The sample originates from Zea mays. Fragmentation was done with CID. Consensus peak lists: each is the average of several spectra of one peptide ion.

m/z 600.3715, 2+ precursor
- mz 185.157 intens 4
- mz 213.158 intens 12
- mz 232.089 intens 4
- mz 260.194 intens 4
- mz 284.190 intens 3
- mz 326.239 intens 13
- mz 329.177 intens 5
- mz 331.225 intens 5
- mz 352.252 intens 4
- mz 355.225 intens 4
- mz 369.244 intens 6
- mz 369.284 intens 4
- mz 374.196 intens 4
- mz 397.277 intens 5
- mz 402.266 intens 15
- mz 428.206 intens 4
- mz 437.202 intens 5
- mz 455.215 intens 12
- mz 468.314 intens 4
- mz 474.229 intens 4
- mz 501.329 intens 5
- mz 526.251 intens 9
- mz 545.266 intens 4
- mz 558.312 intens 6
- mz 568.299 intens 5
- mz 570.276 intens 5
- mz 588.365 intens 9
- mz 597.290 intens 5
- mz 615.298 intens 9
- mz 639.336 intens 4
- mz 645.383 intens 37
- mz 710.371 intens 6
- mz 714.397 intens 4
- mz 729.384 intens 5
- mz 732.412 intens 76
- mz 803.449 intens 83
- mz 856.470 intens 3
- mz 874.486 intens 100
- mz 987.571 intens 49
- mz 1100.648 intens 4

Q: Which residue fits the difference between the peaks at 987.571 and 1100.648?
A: The observed gap, 113.077, agrees with the residue mass of leucine or isoleucine (L/I), 113.084.

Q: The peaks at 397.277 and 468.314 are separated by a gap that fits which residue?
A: Measured gap 71.037 versus residue mass 71.037: a match to alanine (A).

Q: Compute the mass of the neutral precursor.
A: 1198.728 Da, obtained as 2 × (m/z − 1.00728).

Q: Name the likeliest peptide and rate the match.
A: VLLAASGSVAAIK
Confidence in the match: very strong

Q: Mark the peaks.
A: y10+ = 874.486; y9+ = 803.449; y8+ = 732.412; y11+ = 987.571; y7+ = 645.383; y4+ = 402.266; b3+ = 326.239; b2+ = 213.158; y6+ = 588.365; LLAA internal = 369.244; b4+ = 397.277; y5+ = 501.329; y3+ = 331.225; SVAA internal = 329.177; y2+ = 260.194; b5+ = 468.314; a4+ = 369.284; y8-H2O+ = 714.397; SGS internal = 232.089; VAAI internal = 355.225; a2+ = 185.157; y12+ = 1100.648; y10-H2O+ = 856.470